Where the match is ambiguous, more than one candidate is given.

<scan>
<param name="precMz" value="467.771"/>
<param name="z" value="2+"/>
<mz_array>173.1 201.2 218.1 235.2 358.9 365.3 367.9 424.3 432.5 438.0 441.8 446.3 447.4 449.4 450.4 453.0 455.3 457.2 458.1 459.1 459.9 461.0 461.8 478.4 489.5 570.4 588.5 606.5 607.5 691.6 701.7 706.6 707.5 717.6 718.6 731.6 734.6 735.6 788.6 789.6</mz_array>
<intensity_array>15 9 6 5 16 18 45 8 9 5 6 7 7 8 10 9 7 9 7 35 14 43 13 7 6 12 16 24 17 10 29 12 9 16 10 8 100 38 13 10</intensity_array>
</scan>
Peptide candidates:
1) SLQQLFAK: 0.99
Modified residues: none | Monoisotopic mass: 933.5284 Da | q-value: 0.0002 | Neutral mass: 933.527 Da
Peak assignments: 173.1 [a2]; 201.2 [b2]; 218.1 [y2]; 365.3 [y3]; 367.9 [y6++]; 424.3 [y7++]; 457.2 [b4]; 459.1 [p-H2O++]; 478.4 [y4]; 570.4 [b5]; 606.5 [y5]; 717.6 [b6]; 718.6 [b6 iso1]; 734.6 [y6]; 735.6 [y6 iso1]; 788.6 [b7]

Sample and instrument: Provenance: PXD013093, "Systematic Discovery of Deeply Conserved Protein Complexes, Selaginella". Derived from Selaginella moellendorffii. Sample conditions: run type: fraction series; material: green tissue; extract: native protein extract, size exclusion chromatography; fraction: SEC fraction 05. Peptides were produced with trypsin as the protease. Note that the instrument was Orbitrap Fusion Lumos. Fragment masses are of low resolution, good to about 0.5 m/z.